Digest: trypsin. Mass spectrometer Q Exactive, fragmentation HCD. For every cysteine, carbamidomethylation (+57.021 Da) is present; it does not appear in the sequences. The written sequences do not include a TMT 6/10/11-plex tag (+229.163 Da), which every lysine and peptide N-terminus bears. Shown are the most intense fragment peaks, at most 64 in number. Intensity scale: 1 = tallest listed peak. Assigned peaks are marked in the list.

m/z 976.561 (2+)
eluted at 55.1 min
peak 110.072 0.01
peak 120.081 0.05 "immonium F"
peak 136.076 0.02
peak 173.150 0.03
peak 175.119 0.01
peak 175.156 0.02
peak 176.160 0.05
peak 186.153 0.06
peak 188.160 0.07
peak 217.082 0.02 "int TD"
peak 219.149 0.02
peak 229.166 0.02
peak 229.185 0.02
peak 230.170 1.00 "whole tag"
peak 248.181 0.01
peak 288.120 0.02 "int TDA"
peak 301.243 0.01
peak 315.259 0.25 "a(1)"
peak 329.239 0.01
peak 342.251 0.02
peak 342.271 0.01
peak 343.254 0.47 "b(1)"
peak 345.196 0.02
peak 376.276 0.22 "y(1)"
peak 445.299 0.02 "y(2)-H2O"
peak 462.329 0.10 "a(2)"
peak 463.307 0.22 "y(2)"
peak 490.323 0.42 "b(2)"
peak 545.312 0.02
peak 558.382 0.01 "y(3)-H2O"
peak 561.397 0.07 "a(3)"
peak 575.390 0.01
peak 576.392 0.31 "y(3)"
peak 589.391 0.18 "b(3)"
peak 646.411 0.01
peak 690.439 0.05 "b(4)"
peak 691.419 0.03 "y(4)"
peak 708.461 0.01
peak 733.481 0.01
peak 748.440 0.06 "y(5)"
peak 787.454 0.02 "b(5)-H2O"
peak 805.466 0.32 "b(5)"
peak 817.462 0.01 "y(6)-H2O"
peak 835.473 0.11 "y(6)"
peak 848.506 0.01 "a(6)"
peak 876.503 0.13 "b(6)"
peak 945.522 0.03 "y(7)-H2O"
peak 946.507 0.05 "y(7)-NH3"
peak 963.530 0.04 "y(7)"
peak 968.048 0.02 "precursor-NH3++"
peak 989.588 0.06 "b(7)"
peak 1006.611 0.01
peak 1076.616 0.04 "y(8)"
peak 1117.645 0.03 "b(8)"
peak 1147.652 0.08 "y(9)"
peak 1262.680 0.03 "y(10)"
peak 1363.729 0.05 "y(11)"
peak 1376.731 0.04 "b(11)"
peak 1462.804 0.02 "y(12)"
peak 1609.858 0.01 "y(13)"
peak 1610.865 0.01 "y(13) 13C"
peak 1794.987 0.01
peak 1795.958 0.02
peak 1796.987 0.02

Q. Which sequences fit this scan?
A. LFVTDALQSGDISK
Confidence: confident

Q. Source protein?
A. Complex I assembly factor TMEM126B, mitochondrial (Tmem126b, Q9D1R1), residues 124 to 137.

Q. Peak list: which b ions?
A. b1, b2, b3, b4, b5, b6, b7, b8 and b11.